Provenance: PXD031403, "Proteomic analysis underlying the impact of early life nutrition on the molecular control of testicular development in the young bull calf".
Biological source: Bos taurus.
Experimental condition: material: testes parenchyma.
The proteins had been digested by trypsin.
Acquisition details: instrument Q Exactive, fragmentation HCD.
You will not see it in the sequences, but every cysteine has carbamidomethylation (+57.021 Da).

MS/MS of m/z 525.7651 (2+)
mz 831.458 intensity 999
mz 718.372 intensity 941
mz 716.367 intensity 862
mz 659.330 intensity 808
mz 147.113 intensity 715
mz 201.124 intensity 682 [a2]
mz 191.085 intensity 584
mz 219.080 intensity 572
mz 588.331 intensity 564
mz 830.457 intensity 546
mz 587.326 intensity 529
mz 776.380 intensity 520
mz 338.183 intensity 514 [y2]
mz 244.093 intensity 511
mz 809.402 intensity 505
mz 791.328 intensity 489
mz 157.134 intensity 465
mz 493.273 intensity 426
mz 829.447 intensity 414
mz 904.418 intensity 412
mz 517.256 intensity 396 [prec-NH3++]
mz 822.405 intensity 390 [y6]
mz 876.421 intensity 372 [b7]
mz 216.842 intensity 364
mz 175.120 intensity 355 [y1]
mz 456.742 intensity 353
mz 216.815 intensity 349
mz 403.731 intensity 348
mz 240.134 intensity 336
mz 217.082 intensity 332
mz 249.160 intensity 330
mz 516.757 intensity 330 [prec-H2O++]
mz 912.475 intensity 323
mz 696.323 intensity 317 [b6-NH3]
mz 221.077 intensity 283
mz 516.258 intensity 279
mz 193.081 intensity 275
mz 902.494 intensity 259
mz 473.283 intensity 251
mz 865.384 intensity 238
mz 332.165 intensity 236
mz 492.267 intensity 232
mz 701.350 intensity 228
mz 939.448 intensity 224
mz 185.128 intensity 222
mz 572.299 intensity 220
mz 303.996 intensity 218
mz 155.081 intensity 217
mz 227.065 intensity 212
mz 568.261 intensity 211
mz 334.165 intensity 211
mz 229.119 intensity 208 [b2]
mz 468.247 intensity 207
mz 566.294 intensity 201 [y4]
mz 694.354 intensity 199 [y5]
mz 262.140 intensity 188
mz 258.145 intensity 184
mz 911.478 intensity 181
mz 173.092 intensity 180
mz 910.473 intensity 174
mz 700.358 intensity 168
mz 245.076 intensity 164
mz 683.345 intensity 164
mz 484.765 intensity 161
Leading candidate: VEQQLDYR
ID confidence: very strong
Mods: none
Elemental formula: C45H71N13O16
Monoisotopic mass: 1049.5142 Da
Precursor error: +1.4 ppm
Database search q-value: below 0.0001
Observed mass: 1049.516 Da
Likely co-fragmented peptide: M[Oxidation]ALENGGLAR, charge 2, m/z 524.27; its peaks: 219.08 b2, 332.17 b3, 473.28 y5, 587.33 y6, 716.37 y7